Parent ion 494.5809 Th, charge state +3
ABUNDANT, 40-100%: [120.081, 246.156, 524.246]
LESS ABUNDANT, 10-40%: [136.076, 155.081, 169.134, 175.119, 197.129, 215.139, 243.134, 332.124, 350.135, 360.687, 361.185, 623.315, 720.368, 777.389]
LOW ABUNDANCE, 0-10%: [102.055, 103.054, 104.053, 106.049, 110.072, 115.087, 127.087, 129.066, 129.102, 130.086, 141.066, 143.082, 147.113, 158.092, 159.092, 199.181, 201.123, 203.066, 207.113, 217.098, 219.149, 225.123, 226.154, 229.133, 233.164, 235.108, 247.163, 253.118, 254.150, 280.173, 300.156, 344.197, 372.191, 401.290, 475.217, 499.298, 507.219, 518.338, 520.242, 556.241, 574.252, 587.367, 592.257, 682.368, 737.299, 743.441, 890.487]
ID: ELFSDIGPVYDAR, probability 0.99
PTMs: none
Elemental formula: C67H100N16O22
Monoisotopic mass: 1480.7198 Da
Precursor mass error: +0.7 ppm
Intensity explained: 79%
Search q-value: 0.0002
Measured neutral mass: 1480.721 Da
Interpreted peaks: y1 +R = 175.119; y2 +A = 246.156; y3 +D = 361.185; y4 +Y = 524.246; y5 +V = 623.315; y6 +P = 720.368; y6 2+ = 360.687; y7 +G = 777.389; b2 +EL = 243.134; b5 +FSD = 592.257; y1-NH3 = 158.092; y4-NH3 = 507.219; b2-H2O = 225.123; b3-H2O = 372.191; b5-H2O = 574.252; a1 = 102.055; a2 = 215.139; int. GP-CO = 127.087; int. GP = 155.081; int. PV-CO = 169.134; int. PV = 197.129; int. SD = 203.066; int. FS-CO = 207.113; int. FS-H2O = 217.098; int. FS = 235.108; int. GPV = 254.150; int. FSD-H2O = 332.124; int. FSD = 350.135; int. PVYD = 475.217; immonium F = 120.081; immonium Y = 136.076

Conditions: This one is from Drosophila melanogaster. The digest was prepared with trypsin. The spectra come from Q Exactive, and fragmentation was by HCD.